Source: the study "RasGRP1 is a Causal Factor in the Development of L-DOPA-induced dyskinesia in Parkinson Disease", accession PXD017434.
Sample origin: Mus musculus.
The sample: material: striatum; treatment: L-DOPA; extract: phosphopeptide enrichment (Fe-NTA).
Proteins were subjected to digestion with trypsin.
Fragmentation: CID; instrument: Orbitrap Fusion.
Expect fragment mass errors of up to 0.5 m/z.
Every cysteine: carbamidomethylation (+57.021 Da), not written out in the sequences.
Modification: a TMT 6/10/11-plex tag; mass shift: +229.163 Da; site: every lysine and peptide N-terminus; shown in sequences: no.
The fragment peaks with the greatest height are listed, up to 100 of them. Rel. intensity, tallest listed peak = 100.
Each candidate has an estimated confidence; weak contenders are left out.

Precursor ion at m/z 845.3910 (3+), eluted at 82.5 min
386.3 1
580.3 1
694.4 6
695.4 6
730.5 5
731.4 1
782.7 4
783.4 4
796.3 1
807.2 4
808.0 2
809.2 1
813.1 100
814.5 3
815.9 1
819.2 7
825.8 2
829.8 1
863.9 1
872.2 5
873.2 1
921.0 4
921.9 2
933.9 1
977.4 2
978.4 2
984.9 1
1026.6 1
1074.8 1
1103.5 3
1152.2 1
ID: RPWPQHQCS[Phospho]APADLGYEGR, 0.90
Molecular formula: C104[13C]4H162N32[15N]O34PS
Theoretical neutral mass: 2533.1525 Da
Mass error: -0.5 ppm
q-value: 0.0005
Taxon: Mus musculus
Order not fixed by the main ion series: R1-D13, L14-R19
Peaks accounted for: 694.4 is y6, 921.0 is b13++, 730.5 is b10-H3PO4++, 814.5 is b12-H3PO4++, 872.2 is b13-H3PO4++, 813.1 is prec-H3PO4+++